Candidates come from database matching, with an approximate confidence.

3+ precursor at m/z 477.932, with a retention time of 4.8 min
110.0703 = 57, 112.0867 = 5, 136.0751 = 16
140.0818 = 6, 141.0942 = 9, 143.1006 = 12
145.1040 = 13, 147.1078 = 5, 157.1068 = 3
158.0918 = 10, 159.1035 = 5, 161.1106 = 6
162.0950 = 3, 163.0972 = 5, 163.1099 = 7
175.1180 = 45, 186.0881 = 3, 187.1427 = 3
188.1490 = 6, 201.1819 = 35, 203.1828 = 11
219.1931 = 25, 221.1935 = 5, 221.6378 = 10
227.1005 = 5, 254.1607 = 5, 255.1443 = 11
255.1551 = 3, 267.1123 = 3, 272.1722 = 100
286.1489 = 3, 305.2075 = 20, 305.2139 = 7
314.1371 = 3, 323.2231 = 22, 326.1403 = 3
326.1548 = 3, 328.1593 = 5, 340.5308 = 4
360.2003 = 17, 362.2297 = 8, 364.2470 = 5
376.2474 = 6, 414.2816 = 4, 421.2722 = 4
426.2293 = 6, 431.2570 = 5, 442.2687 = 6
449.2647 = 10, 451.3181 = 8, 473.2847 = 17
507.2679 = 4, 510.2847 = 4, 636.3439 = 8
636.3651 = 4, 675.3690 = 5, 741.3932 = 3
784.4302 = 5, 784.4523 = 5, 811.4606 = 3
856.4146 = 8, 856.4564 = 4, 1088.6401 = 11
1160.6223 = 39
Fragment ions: 175.1180 -> y(1), 272.1722 -> y(2), 362.2297 -> b(1), 449.2647 -> b(2), 675.3690 -> b(4), 1160.6223 -> b(8), 157.1068 -> y(1)-H2O, 158.0918 -> y(1)-NH3, 254.1607 -> y(2)-H2O, 255.1443 -> y(2)-NH3, 431.2570 -> b(2)-H2O, 421.2722 -> a(2), 314.1371 -> int. SPE, 112.0867 -> R-NH3 immonium, 305.2139 -> intact tag
Best candidate: [+304.2054]-GSPETIRDPR (70%) or [+304.2054]-GSPETLRDPR (25%)
I/L variants: identical fragment masses.
Neutral mass: 1430.774 Da

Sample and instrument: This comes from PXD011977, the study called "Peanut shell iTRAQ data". Source organism: Arachis hypogaea. Proteolysis: trypsin. The peptides were measured on TripleTOF 5600.